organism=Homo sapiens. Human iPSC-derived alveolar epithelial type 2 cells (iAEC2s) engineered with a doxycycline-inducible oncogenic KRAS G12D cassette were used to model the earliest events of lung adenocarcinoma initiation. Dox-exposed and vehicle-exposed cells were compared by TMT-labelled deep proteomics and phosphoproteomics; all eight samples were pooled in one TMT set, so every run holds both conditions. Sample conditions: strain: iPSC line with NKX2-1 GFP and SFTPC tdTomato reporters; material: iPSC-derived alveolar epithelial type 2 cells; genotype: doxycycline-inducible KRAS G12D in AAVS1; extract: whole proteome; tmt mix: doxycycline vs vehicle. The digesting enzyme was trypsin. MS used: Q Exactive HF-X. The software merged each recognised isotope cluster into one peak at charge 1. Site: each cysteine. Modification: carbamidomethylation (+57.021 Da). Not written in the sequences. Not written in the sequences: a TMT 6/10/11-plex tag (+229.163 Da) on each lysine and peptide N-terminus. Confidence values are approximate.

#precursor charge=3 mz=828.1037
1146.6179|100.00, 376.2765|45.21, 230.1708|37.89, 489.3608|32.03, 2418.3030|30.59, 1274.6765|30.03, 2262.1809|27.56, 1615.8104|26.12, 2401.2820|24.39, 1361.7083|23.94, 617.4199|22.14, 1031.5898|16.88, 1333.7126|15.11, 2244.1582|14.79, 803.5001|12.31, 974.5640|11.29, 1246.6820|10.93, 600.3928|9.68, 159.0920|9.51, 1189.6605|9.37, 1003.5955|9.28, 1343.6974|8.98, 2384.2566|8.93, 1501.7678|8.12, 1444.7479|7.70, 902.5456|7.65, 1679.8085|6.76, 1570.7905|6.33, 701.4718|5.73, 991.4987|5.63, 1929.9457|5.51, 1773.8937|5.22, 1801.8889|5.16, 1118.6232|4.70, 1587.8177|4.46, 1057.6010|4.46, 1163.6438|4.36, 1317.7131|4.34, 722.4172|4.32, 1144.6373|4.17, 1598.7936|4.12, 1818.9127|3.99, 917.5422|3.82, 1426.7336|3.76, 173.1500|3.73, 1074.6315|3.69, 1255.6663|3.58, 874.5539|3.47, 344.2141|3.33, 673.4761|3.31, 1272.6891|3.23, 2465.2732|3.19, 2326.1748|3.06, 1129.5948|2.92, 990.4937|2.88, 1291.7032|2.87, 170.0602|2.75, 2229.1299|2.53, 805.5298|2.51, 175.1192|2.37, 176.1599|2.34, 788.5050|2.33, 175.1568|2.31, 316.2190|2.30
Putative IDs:
1. NKSNEDQSM(ox)GNWQIK (prob. 99%)
Elemental formula: C97[13C]12H175N26[15N]3O34S | Mass error: +0.1 ppm | Intensity explained: 72% | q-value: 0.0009 | Protein: Prelamin-A/C (LMNA, P02545) | Species: Homo sapiens
Annotated peaks:
  1146.6179 b6
  376.2765 y1
  230.1708 intact tag
  489.3608 y2
  1274.6765 b7
  1615.8104 b11-CH4SO
  1361.7083 b8
  617.4199 y3
  1031.5898 b5
  1333.7126 a8
  803.5001 y4
  974.5640 y6
  1246.6820 a7
  600.3928 y3-NH3
  159.0920 imm(W)
  1003.5955 a5
  1343.6974 b8-H2O
  1501.7678 b10-CH4SO
  1444.7479 b9-CH4SO
  902.5456 b4
  1679.8085 b11
  701.4718 b2
  1929.9457 b13-CH4SO
  1801.8889 b12-CH4SO
  1118.6232 a6
  1057.6010 y7-CH4SO
  1144.6373 y8-CH4SO
  917.5422 y5
  874.5539 a4
  344.2141 b1
  673.4761 a2
  1272.6891 y9-CH4SO
  1129.5948 b6-NH3
  788.5050 b3
  316.2190 a1